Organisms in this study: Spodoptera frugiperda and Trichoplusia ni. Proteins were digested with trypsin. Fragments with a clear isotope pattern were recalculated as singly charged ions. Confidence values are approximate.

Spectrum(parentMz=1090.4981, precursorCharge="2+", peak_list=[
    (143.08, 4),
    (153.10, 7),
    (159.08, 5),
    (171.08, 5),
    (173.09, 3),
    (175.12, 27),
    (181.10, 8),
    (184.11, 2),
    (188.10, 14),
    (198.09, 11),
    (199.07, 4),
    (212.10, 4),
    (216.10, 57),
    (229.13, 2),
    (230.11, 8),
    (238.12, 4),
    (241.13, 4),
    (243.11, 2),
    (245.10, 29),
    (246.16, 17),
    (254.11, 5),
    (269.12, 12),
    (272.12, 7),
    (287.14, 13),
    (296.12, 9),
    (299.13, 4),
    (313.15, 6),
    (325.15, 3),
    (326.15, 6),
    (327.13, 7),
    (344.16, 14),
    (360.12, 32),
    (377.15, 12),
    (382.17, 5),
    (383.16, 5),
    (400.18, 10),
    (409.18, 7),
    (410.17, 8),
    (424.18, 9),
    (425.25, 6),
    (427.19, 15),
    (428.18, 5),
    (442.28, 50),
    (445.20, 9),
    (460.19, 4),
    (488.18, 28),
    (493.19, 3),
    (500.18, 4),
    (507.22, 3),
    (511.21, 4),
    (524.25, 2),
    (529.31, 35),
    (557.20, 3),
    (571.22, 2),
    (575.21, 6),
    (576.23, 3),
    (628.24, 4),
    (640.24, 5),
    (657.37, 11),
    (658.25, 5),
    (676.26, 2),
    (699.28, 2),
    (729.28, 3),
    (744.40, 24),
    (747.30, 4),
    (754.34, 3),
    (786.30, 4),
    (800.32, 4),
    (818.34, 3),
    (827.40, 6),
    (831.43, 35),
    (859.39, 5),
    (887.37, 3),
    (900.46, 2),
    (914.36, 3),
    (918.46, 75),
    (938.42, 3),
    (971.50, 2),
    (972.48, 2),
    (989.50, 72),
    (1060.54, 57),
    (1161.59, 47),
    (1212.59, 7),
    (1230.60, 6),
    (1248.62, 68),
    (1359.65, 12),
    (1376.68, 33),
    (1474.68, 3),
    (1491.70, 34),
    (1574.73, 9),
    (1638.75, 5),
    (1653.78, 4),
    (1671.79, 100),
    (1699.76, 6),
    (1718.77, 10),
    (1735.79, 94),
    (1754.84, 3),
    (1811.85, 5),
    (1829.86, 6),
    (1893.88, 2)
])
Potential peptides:
1) NTAGTPM[+15.9949]DQSTAASSSQSPVAR, 99%
Mods: oxidation on M7; Chemical formula: C85H142N28O37S; Protein: SFRICE_000502 (LOC118274048, A0A2H1W957); Residues: 316-337; Precursor neutral mass: 2178.982 Da
Explained peaks: y1 (175.12), y2 (246.16), y4 (442.28), y5 (529.31), y6 (657.37), y7 (744.40), y8 (831.43), y9 (918.46), y10 (989.50), y11 (1060.54), y12 (1161.59), y13 (1248.62), y14 (1376.68), y15 (1491.70), y16 (1638.75), y17 (1735.79), b2 (216.10), b3 (287.14), b4 (344.16), b5 (445.20), y2-17 (229.13), y4-17 (425.25), y9-18 (900.46), y13-18 (1230.60), y14-17 (1359.65), y15-17 (1474.68), y16-64 (1574.73), y17-64 (1671.79), y17-17 (1718.77), y17-18^2 (859.39), y19-64 (1829.86), y19-18^2 (938.42), b2-18 (198.09), b2-17 (199.07), b3-18 (269.12), b4-18 (326.15), b4-17 (327.13), b5-18 (427.19), b5-17 (428.18), b6-18 (524.25), b8-18 (786.30), b9-18 (914.36), a2 (188.10), int(AA) (143.08), int(GT) (159.08), int(TA) (173.09), int(TAG-18) (212.10), int(TAG) (230.11), int(PM[+15.9949]) (245.10), int(QSP) (313.15), int(PM[+15.9949]D) (360.12), int(SQSP) (400.18), int(PM[+15.9949]DQ) (488.18), int(PM[+15.9949]DQS) (575.21), int(PM[+15.9949]DQST) (676.26)